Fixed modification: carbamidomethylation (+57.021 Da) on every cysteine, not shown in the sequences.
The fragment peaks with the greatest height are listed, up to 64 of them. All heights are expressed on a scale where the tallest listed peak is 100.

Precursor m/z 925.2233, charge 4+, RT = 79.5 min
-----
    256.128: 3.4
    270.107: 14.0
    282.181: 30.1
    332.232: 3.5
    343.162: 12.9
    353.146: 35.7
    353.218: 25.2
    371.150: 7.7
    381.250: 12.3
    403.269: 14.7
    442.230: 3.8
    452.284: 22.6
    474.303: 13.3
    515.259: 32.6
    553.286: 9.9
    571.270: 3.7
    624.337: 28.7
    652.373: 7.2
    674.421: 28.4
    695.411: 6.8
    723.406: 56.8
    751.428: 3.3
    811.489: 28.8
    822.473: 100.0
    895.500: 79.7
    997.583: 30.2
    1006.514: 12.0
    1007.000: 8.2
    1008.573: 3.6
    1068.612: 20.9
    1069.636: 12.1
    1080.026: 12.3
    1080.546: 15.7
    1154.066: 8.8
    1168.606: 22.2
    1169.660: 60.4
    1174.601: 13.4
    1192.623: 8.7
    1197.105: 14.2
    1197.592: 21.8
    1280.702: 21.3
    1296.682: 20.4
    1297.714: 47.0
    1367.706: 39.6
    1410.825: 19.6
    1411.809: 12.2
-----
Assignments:
- b9, 822.473
- y12, 1169.660
- b8, 723.406
- y13, 1297.714
- y10, 997.583
- b3, 282.181
- y8, 811.489
- b7, 624.337
- y7, 674.421
- b4, 353.218
- b5, 452.284
- y13-NH3, 1280.702
- y11, 1068.612
- y14, 1410.825
- y4, 403.269
- y22++, 1197.105
- int(PDG), 270.107
- b13-H2O, 1174.601
- y5, 474.303
- int(AVGD), 343.162
- y20++, 1080.026
- int(PIAV), 381.250
- y19++, 1006.514
- b13, 1192.623
- a8, 695.411
- int(PDGTIS), 571.270
- y3, 332.232
What it could be:
1. APIAVGDVVPDGTISFFDENDQLQTASVHSLAAGKK (0.99)
PTMs: none
Chemical formula: C163H257N43O55
Theoretical neutral mass: 3696.8635 Da
Matched intensity: 66%
Cleavages seen: 20 of 35
Neutral mass: 3696.864 Da

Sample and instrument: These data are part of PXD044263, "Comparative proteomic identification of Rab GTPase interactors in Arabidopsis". The sample is from Arabidopsis thaliana. Sample details: strain: Col-0; material: roots; treatment: naphthyl acetic acid; dose: 5 µM; time: 3 days after treatment (17 days growth); medium: 0.3x Murashige and Skoog, 1% sucrose, liquid; extract: anti-GFP co-immunoprecipitation of crosslinked microsomes. The peptides result from digestion with trypsin. The mass spectrometer used for acquisition was Q Exactive.